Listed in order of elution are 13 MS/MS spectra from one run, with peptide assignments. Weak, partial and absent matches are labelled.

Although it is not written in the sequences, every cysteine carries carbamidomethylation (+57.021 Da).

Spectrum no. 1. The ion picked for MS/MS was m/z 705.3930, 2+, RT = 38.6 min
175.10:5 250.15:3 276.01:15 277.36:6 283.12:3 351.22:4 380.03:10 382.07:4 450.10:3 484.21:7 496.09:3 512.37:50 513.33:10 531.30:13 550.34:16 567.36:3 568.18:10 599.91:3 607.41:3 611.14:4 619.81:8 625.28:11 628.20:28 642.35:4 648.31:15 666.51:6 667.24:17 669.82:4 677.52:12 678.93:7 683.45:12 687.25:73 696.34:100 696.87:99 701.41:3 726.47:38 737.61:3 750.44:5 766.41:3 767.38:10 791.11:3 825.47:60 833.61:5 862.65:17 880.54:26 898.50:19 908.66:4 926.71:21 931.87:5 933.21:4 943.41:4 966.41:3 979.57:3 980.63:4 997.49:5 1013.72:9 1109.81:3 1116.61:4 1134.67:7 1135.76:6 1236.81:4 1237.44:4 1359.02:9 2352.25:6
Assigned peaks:
175.10,y1
276.01,y2
283.12,b4
380.03,b5-NH3
484.21,b6
512.37,y4
513.33,y4 iso1
567.36,b7-H2O
568.18,b7-NH3 or b12²⁺
599.91,y11²⁺
607.41,y5-H2O
619.81,y12-H2O²⁺ or y12-NH3²⁺
625.28,y5
628.20,y12²⁺
666.51,b8-H2O
667.24,b8-NH3
696.34,p-H2O²⁺
726.47,y6
767.38,b9-H2O
825.47,y7
880.54,b10-H2O
898.50,b10
908.66,y8-H2O
926.71,y8
979.57,b11-H2O
980.63,b11-NH3
997.49,b11
1013.72,y9
1109.81,y10-H2O
1116.61,b12-H2O
1134.67,b12
1135.76,b12 iso1
Best hit: GPGANSTVTIVHTR
Match confidence: 99%

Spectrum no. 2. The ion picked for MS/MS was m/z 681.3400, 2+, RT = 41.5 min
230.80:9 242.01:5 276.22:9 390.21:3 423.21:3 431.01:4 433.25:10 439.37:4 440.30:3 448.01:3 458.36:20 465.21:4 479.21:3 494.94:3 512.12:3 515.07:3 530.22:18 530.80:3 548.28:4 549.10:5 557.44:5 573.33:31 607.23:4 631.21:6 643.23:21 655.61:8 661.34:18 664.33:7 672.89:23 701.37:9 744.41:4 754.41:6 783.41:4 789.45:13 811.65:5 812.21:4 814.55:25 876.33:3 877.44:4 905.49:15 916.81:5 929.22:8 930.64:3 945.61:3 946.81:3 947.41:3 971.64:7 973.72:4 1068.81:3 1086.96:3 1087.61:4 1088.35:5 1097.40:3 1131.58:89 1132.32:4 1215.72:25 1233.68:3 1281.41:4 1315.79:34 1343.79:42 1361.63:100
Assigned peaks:
276.22,y2
433.25,b4
530.22,b5-H2O
548.28,b5
573.33,y5
643.23,b6-H2O
661.34,b6
701.37,y6
789.45,b7
814.55,y7
876.33,b8
1131.58,y10
1215.72,b11
Best hit: TESDDLKSPIEK
Match confidence: 99%

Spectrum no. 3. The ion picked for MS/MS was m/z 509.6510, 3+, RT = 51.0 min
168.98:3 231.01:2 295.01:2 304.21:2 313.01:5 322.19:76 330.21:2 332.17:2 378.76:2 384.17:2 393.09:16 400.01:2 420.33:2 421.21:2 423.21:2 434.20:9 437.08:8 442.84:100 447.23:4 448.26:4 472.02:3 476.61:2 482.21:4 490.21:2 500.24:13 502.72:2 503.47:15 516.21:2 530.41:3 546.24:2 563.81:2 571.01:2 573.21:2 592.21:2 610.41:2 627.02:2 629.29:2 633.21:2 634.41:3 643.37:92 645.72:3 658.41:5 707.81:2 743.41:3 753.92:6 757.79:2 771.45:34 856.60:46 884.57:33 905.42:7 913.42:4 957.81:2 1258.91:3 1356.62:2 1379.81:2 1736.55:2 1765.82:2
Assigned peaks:
322.19,b6²⁺
378.76,y6²⁺
442.84,y7²⁺ or b8²⁺
503.47,p-H2O³⁺
530.41,b5
563.81,b10²⁺
643.37,b6 or y5
771.45,b7
884.57,b8 or y7
Best hit: TAEDILKLKNIIR
Match confidence: 80%

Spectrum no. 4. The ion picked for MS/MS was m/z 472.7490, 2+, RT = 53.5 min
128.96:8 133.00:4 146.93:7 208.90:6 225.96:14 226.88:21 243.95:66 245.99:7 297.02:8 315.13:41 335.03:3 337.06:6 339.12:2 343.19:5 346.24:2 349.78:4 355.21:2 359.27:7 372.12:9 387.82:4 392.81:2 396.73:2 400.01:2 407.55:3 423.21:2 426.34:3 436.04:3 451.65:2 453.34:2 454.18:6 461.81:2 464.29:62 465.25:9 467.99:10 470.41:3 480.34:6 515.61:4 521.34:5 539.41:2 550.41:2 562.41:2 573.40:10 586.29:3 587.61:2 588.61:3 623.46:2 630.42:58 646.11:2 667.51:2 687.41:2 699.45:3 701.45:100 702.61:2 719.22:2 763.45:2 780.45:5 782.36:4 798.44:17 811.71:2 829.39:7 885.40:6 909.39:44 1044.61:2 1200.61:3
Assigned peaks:
225.96,b2-H2O
243.95,b2
297.02,b3-H2O
315.13,b3
355.21,b4-NH3
359.27,y3
372.12,b4
453.34,b5-H2O
454.18,b5-NH3
573.40,y5
586.29,b6
630.42,y6
699.45,b7
701.45,y7
702.61,y7 iso1
780.45,b8-H2O
798.44,b8
829.39,y8
Best hit: DQAGVDLVK
Match confidence: 99%

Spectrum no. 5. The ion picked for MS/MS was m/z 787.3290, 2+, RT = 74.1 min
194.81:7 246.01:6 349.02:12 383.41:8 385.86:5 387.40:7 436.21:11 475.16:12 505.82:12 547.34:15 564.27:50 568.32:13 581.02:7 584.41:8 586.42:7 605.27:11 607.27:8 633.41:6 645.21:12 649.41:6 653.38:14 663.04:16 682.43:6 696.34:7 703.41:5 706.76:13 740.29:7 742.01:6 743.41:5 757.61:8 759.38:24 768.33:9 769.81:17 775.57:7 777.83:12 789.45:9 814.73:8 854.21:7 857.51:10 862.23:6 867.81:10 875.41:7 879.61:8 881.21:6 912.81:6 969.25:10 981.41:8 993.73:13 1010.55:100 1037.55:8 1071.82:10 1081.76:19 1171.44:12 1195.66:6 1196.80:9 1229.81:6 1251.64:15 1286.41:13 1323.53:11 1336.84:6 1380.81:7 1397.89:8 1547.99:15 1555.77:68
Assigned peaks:
605.27,y5
696.34,b6
703.41,y6-NH3
789.45,y7-H2O
854.21,b8
969.25,b9
1286.41,b12
Best hit: HGEAWDASDMEGIR
Match confidence: 90%

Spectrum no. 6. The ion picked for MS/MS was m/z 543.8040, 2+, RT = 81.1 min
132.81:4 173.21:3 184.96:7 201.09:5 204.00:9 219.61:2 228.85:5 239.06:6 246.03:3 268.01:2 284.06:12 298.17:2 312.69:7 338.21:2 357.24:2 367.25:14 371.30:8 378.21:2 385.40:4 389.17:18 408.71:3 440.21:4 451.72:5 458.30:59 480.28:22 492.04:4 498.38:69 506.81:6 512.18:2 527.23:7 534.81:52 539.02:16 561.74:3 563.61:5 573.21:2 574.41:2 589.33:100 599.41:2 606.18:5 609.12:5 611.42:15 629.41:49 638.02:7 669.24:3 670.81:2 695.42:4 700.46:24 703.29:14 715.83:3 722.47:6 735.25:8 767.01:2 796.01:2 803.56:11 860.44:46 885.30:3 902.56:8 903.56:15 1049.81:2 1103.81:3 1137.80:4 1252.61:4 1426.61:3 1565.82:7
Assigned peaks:
284.06,b3
357.24,a4
367.25,b4-H2O
385.40,b4
440.21,y4-H2O
451.72,y8²⁺
458.30,y4
480.28,b5-H2O
498.38,b5
534.81,p-H2O²⁺
589.33,y5
611.42,b6-H2O
629.41,b6
803.56,y7
902.56,y8
Best hit: AIVTLMPGER
Match confidence: 98%

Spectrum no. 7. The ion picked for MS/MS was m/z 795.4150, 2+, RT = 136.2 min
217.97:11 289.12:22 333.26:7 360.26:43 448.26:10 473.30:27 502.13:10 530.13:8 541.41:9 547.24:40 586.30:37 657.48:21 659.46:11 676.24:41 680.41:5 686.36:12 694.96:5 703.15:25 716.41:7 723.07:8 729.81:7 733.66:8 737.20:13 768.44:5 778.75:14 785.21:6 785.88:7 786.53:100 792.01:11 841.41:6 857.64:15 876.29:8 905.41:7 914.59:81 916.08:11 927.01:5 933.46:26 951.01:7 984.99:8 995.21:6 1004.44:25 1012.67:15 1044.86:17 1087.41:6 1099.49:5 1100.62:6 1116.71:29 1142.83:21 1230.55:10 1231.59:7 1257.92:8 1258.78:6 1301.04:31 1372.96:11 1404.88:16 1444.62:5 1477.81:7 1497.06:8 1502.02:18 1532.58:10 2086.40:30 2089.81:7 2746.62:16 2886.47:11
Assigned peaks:
289.12,y3
333.26,b3
360.26,y4
448.26,b4
473.30,y5
530.13,b5-NH3
547.24,b5
586.30,y6
657.48,y7
676.24,b6
703.15,y14²⁺
716.41,b7-NH3
768.44,y8-H2O
857.64,y9
905.41,a9
914.59,y10
933.46,b9
1004.44,b10
1099.49,b11-H2O
1100.62,b11-NH3
1142.83,y12
1230.55,b12
1231.59,b12 iso1
1404.88,y14
Best hit: GQFDVEGAEALIAAAK
Match confidence: 99%

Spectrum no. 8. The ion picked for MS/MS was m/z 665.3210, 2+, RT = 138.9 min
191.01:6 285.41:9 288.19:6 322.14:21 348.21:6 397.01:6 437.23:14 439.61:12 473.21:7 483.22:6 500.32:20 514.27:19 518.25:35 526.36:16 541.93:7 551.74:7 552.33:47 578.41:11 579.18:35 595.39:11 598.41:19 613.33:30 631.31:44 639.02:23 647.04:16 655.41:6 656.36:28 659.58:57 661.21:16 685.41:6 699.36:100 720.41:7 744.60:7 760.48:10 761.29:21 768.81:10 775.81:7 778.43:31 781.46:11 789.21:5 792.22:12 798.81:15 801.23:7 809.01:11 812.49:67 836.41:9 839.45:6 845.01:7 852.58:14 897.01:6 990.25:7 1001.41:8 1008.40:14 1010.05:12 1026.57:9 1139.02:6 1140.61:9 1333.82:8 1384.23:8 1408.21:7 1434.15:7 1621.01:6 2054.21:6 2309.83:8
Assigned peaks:
322.14,y2
437.23,y3
500.32,b5-H2O
518.25,b5
552.33,y4
579.18,y9²⁺
613.33,b6-H2O
631.31,b6
656.36,p-H2O²⁺
699.36,y5
760.48,b7-H2O
778.43,b7
812.49,y6
1008.40,b9
1026.57,y8
1140.61,y9-NH3
Best hit: ATMDVLFDDFR
Match confidence: 99%

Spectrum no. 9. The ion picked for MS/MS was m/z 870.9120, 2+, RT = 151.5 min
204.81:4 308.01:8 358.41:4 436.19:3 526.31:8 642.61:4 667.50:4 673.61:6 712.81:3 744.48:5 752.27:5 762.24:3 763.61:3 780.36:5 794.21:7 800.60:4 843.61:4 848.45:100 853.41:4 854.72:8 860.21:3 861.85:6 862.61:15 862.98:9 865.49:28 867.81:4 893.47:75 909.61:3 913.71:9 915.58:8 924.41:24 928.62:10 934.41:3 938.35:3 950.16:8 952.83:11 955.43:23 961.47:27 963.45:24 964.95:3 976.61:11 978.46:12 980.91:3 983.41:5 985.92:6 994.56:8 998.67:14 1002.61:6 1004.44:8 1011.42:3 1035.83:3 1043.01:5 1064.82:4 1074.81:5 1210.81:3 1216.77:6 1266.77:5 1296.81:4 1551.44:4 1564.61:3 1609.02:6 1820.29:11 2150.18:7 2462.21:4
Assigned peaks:
526.31,y4
667.50,b5
752.27,a6
762.24,b6-H2O
780.36,b6
848.45,y7
861.85,p-H2O²⁺
865.49,a7
893.47,b7
961.47,y8
1074.81,y9
Best hit: GMEYWIIPPQSPHW
Match confidence: 90%

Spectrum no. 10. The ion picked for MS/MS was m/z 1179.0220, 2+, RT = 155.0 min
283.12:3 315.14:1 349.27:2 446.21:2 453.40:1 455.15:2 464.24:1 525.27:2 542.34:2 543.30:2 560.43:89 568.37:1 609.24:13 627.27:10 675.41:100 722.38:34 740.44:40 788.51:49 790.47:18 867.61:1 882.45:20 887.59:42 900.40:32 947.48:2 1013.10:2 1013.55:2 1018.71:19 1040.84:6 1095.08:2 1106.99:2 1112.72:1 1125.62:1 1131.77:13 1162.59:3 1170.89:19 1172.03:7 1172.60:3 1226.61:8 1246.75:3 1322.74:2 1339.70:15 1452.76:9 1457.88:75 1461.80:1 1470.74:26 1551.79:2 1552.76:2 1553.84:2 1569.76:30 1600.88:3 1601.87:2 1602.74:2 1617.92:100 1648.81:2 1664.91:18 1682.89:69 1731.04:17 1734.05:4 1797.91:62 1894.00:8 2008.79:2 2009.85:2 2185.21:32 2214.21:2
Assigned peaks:
349.27,y3
446.21,b4-H2O
542.34,y5-H2O
543.30,y5-NH3
560.43,y5
609.24,b5-H2O
627.27,b5
675.41,y6
722.38,b6-H2O
740.44,b6
788.51,y7
882.45,b7-H2O
887.59,y8
900.40,b7
1013.10,y17²⁺
1018.71,y9
1131.77,y10
1170.89,p-NH3²⁺
1226.61,b10
1246.75,y11
1322.74,b11-NH3
1339.70,b11
1452.76,b12-H2O
1457.88,y13
1470.74,b12
1551.79,b13-H2O
1552.76,b13-NH3
1553.84,b13-NH3 iso1
1569.76,b13
1600.88,y14-NH3
1601.87,y14-NH3 iso1
1617.92,y14
1664.91,b14-H2O
1682.89,b14
1731.04,y15
1797.91,b15
1894.00,y16
2185.21,y18
Best hit: TACMYICPNDLMVLDPNAMK
Match confidence: 99%

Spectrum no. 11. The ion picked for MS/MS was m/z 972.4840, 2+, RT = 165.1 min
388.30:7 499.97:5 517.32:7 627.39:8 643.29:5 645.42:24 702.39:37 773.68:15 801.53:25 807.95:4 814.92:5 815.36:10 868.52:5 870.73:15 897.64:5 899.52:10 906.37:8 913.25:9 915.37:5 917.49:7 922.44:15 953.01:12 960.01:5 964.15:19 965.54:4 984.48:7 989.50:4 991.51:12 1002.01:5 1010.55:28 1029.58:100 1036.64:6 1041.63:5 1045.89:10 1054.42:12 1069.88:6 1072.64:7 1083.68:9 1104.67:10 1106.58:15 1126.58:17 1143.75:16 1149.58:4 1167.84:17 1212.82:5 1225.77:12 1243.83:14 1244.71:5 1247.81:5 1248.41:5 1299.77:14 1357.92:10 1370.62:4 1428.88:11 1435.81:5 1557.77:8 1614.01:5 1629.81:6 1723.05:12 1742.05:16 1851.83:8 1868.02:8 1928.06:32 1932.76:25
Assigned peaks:
388.30,y4
517.32,y5
627.39,y7-H2O
643.29,a7
645.42,y7
702.39,y8
801.53,y9
899.52,y19-H2O²⁺
1029.58,y11
1126.58,b11-NH3
1143.75,b11
1225.77,b12-NH3
1299.77,b13
1370.62,y14-H2O
1723.05,b18-H2O
Best hit: QAAITADLMDIVGGAEALKG
Match confidence: 90%

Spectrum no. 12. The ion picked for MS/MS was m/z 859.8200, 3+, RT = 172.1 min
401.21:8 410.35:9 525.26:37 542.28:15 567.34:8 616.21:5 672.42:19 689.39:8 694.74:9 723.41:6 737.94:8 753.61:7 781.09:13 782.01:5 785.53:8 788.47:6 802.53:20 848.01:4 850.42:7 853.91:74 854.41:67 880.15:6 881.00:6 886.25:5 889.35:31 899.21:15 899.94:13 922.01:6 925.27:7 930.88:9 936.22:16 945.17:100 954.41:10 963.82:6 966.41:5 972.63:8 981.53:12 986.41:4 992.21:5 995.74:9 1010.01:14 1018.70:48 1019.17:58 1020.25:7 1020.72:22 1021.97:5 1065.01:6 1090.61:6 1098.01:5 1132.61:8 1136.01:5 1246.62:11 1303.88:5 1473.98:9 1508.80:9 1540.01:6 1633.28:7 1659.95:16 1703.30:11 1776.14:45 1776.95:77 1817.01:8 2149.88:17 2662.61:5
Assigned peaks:
401.21,a5
525.26,b6-NH3
542.28,b6
567.34,y5 or y11²⁺
672.42,b7-NH3
689.39,b7
737.94,y15²⁺
753.61,y7
781.09,y16²⁺
785.53,b8-NH3
802.53,b8
853.91,p-H2O³⁺
936.22,y19-H2O²⁺
945.17,y19²⁺
1010.01,y20-H2O²⁺ or y20-NH3²⁺
1018.70,y20²⁺
1020.72,y10
1132.61,y22²⁺
1303.88,y13
1473.98,y15
1540.01,b16-H2O
1776.14,y18
Best hit: GAADNIFINTSGIGLIPAVADIAVHK
Match confidence: 90%

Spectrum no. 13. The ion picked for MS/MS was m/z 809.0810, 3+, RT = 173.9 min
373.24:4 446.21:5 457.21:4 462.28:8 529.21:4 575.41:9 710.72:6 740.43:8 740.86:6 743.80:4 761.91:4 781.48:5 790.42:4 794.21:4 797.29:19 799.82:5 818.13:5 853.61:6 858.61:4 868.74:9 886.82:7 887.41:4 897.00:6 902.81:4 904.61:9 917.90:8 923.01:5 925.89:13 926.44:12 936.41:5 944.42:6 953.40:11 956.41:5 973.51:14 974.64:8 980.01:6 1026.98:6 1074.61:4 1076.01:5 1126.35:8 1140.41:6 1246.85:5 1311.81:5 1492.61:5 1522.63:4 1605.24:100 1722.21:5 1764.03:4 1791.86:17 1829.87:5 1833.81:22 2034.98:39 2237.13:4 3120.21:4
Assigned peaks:
462.28,y4
575.41,y5
761.91,b14²⁺
790.42,y7
925.89,b17²⁺
944.42,y17-H2O²⁺
953.40,y17²⁺
973.51,b18-H2O²⁺
1026.98,y18²⁺
1074.61,y19-H2O²⁺
1076.01,b20²⁺
1126.35,b21²⁺
1246.85,b12
1522.63,b14
1764.03,b16
1833.81,b17-NH3
2034.98,b19
2237.13,y20
Best hit: TSAIFDPQGEAELYLQSLADTR
Match confidence: 99%

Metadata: The sample comes from Desulfonema magnum str. Montpellier. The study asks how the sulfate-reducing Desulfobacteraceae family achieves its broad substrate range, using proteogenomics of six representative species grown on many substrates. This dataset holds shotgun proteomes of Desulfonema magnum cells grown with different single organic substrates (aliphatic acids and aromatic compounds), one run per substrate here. The sample: material: cells; medium: succinate; extract: whole-cell lysate, in-solution tryptic digest (shotgun). Cleaved with trypsin. The measurements were made on Bruker Daltonics amaZon series. Fragment m/z values are accurate only to about 0.5.